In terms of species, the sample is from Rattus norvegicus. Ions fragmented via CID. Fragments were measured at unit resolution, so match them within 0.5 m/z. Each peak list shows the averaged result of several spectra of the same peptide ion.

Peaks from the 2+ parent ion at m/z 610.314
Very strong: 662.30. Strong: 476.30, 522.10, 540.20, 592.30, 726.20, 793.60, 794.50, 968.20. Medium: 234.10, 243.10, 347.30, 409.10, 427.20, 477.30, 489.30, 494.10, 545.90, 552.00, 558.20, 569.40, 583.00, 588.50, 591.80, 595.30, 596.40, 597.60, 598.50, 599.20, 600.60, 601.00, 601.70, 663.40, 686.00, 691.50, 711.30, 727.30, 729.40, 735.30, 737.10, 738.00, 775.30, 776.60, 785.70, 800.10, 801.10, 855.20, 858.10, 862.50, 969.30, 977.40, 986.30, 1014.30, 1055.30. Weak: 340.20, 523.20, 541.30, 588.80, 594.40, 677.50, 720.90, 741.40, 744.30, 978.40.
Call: EIDSLWEISK
ID confidence: 0.99
Order not fixed by the main ion series: S9-K10
Fragment assignments: y2 = 234.10 | b2 = 243.10 | b3-H2O = 340.20 | y3 = 347.30 | b4-H2O = 427.20 | y4 = 476.30 | y4+i = 477.30 | y8^2 = 489.30 | b5-H2O = 540.20 | b5-H2O+i = 541.30 | y9^2 = 545.90 | b5 = 558.20 | y5 = 662.30 | y5+i = 663.40 | b6-H2O = 726.20 | b6-H2O+i = 727.30 | b6 = 744.30 | y6 = 775.30 | b7-H2O = 855.20 | y7 = 862.50 | y8 = 977.40 | y8+i = 978.40 | b8 = 986.30